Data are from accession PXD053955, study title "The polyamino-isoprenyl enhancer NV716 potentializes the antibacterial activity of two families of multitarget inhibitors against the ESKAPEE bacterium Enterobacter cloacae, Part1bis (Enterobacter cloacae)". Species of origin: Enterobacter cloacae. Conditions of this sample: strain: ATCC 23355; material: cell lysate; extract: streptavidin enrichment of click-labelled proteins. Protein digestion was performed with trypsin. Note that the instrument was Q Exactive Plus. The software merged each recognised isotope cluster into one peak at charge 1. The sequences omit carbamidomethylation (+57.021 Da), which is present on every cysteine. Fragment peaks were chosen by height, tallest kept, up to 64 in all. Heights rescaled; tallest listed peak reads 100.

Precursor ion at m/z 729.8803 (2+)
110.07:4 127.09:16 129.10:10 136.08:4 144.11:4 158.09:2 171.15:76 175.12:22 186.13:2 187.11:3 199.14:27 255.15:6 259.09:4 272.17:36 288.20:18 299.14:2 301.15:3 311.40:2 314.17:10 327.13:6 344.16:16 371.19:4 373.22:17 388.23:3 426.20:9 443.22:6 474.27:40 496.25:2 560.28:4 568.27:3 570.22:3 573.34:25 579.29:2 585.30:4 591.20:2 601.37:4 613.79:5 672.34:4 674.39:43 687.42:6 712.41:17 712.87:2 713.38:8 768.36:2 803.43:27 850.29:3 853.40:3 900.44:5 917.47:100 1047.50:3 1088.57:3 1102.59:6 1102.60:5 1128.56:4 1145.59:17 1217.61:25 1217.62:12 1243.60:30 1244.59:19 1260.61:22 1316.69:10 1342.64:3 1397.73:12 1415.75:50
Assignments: y1 +R = 175.12 | y2 +P = 272.17 | y3 +T = 373.22 | y4 +T = 474.27 | y5 +V = 573.34 | y6 +T = 674.39 | y7 +E = 803.43 | y8 +N = 917.47 | y9 +K(carb) = 1088.57 | y10 +G = 1145.59 | y11 +D = 1260.61 | b2 +VV = 199.14 | b3 +D = 314.17 | b4 +G = 371.19 | y1-NH3 = 158.09 | y2-NH3 = 255.15 | y8-NH3 = 900.44 | y10-NH3 = 1128.56 | y11-NH3 = 1243.60 | a2 = 171.15 | internal DGK(carb) = 344.16 | internal VDGK(carb) = 443.22
Leading candidate: VVDGK(carb)NETVTTPR - 90%
Precursor mass error: -0.9 ppm
Explained intensity: 63%
Bond coverage: 11 of 12
Order taken from the database: none